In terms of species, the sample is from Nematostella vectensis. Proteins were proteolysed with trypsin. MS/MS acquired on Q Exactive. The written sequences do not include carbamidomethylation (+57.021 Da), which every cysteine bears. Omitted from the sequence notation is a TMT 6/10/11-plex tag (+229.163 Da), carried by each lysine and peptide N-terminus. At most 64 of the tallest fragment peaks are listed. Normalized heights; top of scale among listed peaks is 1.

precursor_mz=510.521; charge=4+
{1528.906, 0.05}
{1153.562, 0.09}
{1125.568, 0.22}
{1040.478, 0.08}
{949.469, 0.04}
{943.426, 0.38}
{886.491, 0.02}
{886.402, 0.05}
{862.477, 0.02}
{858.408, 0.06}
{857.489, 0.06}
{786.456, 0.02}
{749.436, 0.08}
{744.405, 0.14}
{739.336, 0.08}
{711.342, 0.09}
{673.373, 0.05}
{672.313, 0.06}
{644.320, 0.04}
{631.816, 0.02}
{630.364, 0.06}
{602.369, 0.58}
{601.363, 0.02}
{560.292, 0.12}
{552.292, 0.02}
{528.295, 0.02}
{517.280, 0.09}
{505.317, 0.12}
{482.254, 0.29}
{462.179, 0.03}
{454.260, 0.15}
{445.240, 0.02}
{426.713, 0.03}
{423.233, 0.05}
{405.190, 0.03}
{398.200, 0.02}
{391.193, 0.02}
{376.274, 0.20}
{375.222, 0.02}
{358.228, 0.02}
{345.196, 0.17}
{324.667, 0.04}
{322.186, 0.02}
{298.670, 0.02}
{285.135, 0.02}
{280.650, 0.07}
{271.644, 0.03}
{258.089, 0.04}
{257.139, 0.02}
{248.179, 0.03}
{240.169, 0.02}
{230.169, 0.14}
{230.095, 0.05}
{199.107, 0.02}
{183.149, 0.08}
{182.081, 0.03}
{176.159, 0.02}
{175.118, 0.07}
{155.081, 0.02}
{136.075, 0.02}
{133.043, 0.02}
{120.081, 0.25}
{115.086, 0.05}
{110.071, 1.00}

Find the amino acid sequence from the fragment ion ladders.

The precursor at m/z 510.521, charge 4+, has a neutral mass of 2038.055 Da.

y series (read from the C-terminus; start 19.018, water plus a proton):
y1 376.274: +357.256 = K(+229.16)
y2 505.317: +129.043 = E
y3 602.369: +97.052 = P
y4 749.436: +147.067 = F
y5 886.491: +137.055 = H
Last y ion to whole peptide (MH+): 1152.57 = a stretch of undetermined residues

Stepping through the b ions from the N-terminus, beginning from a proton (1.007):
b1 345.196: +344.189 = D with the terminal +229.16
b2 482.254: +137.058 = H
b4 739.336: +257.082 = a gap, perhaps C(+57.02) + P, or E + Q
b5 886.402: +147.066 = F
b6 943.426: +57.024 = G
b7 1040.478: +97.052 = P
b8 1153.562: +113.084 = L/I

Partial sequence: DH<257.082>FGPLHFPEK. Mass does not tell L from I, so L stands for either.

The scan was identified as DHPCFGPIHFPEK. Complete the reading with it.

The gap of 257.082 is PC[Carbamidomethyl], calculated 257.083.
Calculated mass 2038.050 Da; observed 2038.055 Da.

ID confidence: confident
What each peak is: imm H 110.071; imm F 120.081; imm C(cam) 133.043; internal-GP 155.081; internal-PC-28 230.095; tag ion 230.169; internal-HF-28 257.139; internal-PC 258.089; internal-HF 285.135; b1 345.196; y4(2+) 375.222; y1 376.274; a2 454.260; internal-PCFG 462.179; b2 482.254; y2 505.317; y3 602.369; internal-PCFGPI 672.313; a4 711.342; b4 739.336; y4 749.436; a5 858.408; b5 886.402; y5 886.491; b6 943.426; b7 1040.478; a8 1125.568; b8 1153.562